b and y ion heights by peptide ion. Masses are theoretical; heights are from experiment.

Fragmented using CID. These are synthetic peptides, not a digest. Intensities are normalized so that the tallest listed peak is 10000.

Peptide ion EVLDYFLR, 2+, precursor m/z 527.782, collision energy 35
175.12: 1400 y(1)
229.12: 2400 b(2)
288.20: 3799 y(2)
342.20: 300 b(3)
413.73: 5601 y(6)++
435.27: 10000 y(3)
457.23: 400 b(4)
598.33: 7402 y(4)
620.29: 200 b(5)
713.36: 5400 y(5)
767.36: 200 b(6)
826.45: 3701 y(6)
880.45: 200 b(7)

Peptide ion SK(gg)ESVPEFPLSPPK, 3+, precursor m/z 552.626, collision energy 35
319.70: 2500 y(6)++
323.16: 200 b(5)++
330.18: 100 b(2)
341.22: 800 y(3)
371.69: 200 b(6)++
393.23: 1300 y(7)++
428.25: 500 y(4)
436.21: 400 b(7)++
459.22: 100 b(3)
506.28: 10000 y(9)++
509.75: 1700 b(8)++
541.33: 400 y(5)
546.25: 100 b(4)
614.81: 300 b(10)++
638.39: 3401 y(6)
645.32: 5498 b(5)
658.33: 500 b(11)++
663.85: 300 y(12)++
706.86: 100 b(12)++
785.46: 800 y(7)
871.42: 900 b(7)
914.50: 200 y(8)
1011.55: 300 y(9)
1018.48: 700 b(8)

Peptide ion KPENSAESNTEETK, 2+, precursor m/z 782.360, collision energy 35
226.15: 1600 b(2)
248.16: 1600 y(2)
355.20: 1600 b(3)
506.25: 1200 y(4)
556.27: 400 b(5)
607.29: 1200 y(5)
627.31: 1600 b(6)
669.79: 800 y(12)++
709.31: 2800 b(13)++
718.31: 10000 y(13)++
721.34: 2800 y(6)
756.35: 4399 b(7)
808.37: 8398 y(7)
937.41: 4399 y(8)
957.43: 800 b(9)
1008.45: 3999 y(9)
1095.48: 3201 y(10)
1187.52: 1600 b(11)
1209.52: 8799 y(11)
1316.56: 6401 b(12)
1338.57: 5601 y(12)
1417.61: 2000 b(13)
1435.62: 1600 y(13)

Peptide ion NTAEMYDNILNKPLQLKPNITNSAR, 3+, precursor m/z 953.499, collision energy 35
416.18: 400 b(4)
436.73: 100 y(8)++
500.78: 400 y(9)++
547.22: 200 b(5)
548.28: 300 y(5)
557.32: 100 y(10)++
621.35: 100 y(11)++
661.36: 100 y(6)
677.89: 100 y(12)++
710.28: 300 b(6)
726.42: 2100 y(13)++
775.41: 200 y(7)
790.47: 1100 y(14)++
809.40: 200 b(14)++
825.31: 400 b(7)
847.49: 1600 y(15)++
872.46: 10000 y(8)
873.43: 4299 b(15)++
904.03: 2900 y(16)++
929.97: 400 b(16)++
939.35: 300 b(8)
1000.55: 1500 y(9)
1017.59: 1700 y(18)++
1052.44: 800 b(9)
1075.11: 2800 y(19)++
1113.64: 600 y(10)
1156.64: 4399 y(20)++
1165.52: 400 b(10)
1222.16: 3201 y(21)++
1241.70: 300 y(11)
1263.65: 200 b(22)++
1279.56: 400 b(11)
1286.68: 2300 y(22)++
1322.20: 1801 y(23)++
1342.69: 200 b(24)++
1354.78: 100 y(12)
1407.66: 300 b(12)
1451.83: 700 y(13)
1617.79: 100 b(14)
1745.85: 100 b(15)
1858.94: 100 b(16)

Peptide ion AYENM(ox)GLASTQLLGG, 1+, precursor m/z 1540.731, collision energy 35
625.23: 100 b(5)
746.40: 300 y(8)
795.33: 600 b(7)
859.49: 200 y(9)
866.37: 1400 b(8)
916.51: 600 y(10)
953.40: 400 b(9)
1054.45: 600 b(10)
1063.55: 500 y(11)
1177.59: 600 y(12)
1182.51: 1600 b(11)
1295.59: 4600 b(12)
1306.63: 500 y(13)
1408.68: 10000 b(13)
1465.70: 2700 b(14)
1469.69: 100 y(14)

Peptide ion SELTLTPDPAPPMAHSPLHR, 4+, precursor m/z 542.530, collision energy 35
213.13: 400 y(3)++
217.08: 300 b(2)
330.17: 200 b(3)
381.53: 2600 y(10)+++
431.21: 300 b(4)
437.56: 5098 y(12)+++
475.91: 100 y(13)+++
508.26: 10000 y(14)+++
522.31: 200 y(4)
523.27: 400 y(9)++
571.80: 3899 y(10)++
579.63: 100 y(16)+++
607.32: 700 y(11)++
609.35: 400 y(5)
613.32: 700 y(17)+++
645.35: 3101 b(6)
651.01: 1600 y(18)+++
655.84: 4800 y(12)++
713.36: 500 y(13)++
761.88: 1000 y(14)++
857.43: 700 b(8)
1025.52: 300 b(10)

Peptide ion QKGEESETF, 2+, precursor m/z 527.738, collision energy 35
166.09: 5498 y(1)
222.12: 200 b(4)++
257.16: 200 b(2)
267.13: 7500 y(2)
314.18: 100 b(3)
330.15: 100 b(6)++
394.67: 300 b(7)++
396.18: 1300 y(3)
443.22: 1300 b(4)
445.20: 10000 b(8)++
463.71: 100 y(8)++
483.21: 3301 y(4)
572.27: 2100 b(5)
612.25: 1700 y(5)
659.30: 600 b(6)
788.34: 4700 b(7)
798.32: 2000 y(7)
889.39: 6602 b(8)
926.41: 200 y(8)

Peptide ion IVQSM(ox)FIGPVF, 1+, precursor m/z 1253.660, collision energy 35
419.23: 100 y(4)
428.25: 100 b(4)
532.31: 100 y(5)
575.29: 300 b(5)
679.38: 600 y(6)
722.35: 2600 b(6)
826.42: 500 y(7)
835.44: 6899 b(7)
892.46: 4099 b(8)
913.45: 600 y(8)
989.51: 600 b(9)
1041.51: 700 y(9)
1088.58: 10000 b(10)
1140.58: 500 y(10)

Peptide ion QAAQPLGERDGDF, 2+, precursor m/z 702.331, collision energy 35
200.10: 200 b(2)
271.14: 700 b(3)
399.20: 700 b(4)
453.16: 100 y(4)
503.24: 1700 y(9)++
533.77: 100 b(10)++
562.28: 100 b(11)++
567.26: 400 y(10)++
602.78: 4900 y(11)++
609.34: 1200 b(6)
619.79: 1300 b(12)++
638.30: 100 y(12)++
738.31: 500 y(6)
795.40: 3401 b(8)
908.41: 300 y(8)
951.50: 200 b(9)
1005.46: 10000 y(9)
1133.52: 500 y(10)
1204.56: 1000 y(11)

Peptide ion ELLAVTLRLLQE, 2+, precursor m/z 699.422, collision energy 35
243.13: 500 b(2)
276.12: 2200 y(2)
356.22: 300 b(3)
389.20: 800 y(3)
427.26: 600 b(4)
486.30: 300 y(8)++
502.29: 1000 y(4)
505.32: 700 b(9)++
521.82: 100 y(9)++
526.32: 1300 b(5)
561.87: 2400 b(10)++
578.36: 500 y(10)++
625.90: 10000 b(11)++
627.37: 1100 b(6)
634.90: 600 y(11)++
658.39: 2200 y(5)
740.46: 800 b(7)
771.47: 1200 y(6)
872.52: 3101 y(7)
896.56: 2600 b(8)
971.59: 1400 y(8)
1009.64: 2300 b(9)
1042.63: 800 y(9)
1122.72: 8701 b(10)
1155.71: 400 y(10)
1250.78: 400 b(11)

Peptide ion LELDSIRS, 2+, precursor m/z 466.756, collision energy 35
243.13: 5601 b(2)
262.15: 500 y(2)
345.69: 200 y(6)++
356.22: 900 b(3)
375.24: 400 y(3)
414.23: 2500 b(7)++
462.27: 500 y(4)
558.28: 100 b(5)
577.29: 2800 y(5)
671.36: 200 b(6)
690.38: 10000 y(6)
819.42: 500 y(7)

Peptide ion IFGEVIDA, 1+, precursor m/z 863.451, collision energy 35
318.17: 200 y(3)
417.23: 300 y(4)
447.22: 900 b(4)
546.29: 7100 b(5)
603.30: 800 y(6)
659.38: 10000 b(6)
750.37: 400 y(7)
774.40: 8198 b(7)